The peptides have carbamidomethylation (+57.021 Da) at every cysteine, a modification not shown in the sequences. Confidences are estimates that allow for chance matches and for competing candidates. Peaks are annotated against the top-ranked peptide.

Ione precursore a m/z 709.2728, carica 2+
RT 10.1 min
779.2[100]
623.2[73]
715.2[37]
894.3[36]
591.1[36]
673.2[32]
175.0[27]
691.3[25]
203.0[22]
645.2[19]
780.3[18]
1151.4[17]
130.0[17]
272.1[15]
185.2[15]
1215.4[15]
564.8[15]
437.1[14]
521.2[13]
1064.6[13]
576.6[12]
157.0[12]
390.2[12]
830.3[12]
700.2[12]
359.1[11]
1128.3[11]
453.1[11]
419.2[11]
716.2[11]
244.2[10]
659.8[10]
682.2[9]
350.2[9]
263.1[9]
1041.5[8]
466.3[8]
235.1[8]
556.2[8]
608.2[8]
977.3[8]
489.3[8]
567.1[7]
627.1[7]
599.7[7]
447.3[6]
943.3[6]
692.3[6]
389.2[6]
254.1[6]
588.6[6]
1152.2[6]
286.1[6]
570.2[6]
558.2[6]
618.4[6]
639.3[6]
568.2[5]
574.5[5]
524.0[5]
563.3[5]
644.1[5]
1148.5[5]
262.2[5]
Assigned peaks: y1-18 (157.0) | y1 or a2 (175.0) | b2 (203.0) | a3 (262.2) | b3-18 (272.1) | b4-18 (359.1) | y6^2 (390.2) | y3 (453.1) | y8^2 (521.2) | b5 (524.0) | y9^2 (564.8) | y10^2 (608.2) | b6 (639.3) | y5 (682.2) | parent-18^2 (700.2) | y6 (779.2) | y6 isotope (780.3) | y7 (894.3) | y8 (1041.5) | y9 (1128.3) | y10 (1215.4)
First choice: TTSSM[+15.9949]DPNDMM[+15.9949]R (weak); or TTSSM[+15.9949]DPNDM[+15.9949]MR (weak)
Positional isomers that this scan does not fully resolve.
Protein match: Serine/threonine-protein kinase MARK1 (MARK1, Q9P0L2) | Protein positions: 708-719

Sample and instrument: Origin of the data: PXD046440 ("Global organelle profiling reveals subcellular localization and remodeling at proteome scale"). The study's record names Homo sapiens and Human coronavirus OC43. The sample: strain: HEK293; material: cells. The peptides result from digestion with trypsin. Mass spectrometer: Orbitrap Fusion Lumos. Fragmentation method: HCD. Fragment masses are of low resolution, good to about 0.5 m/z.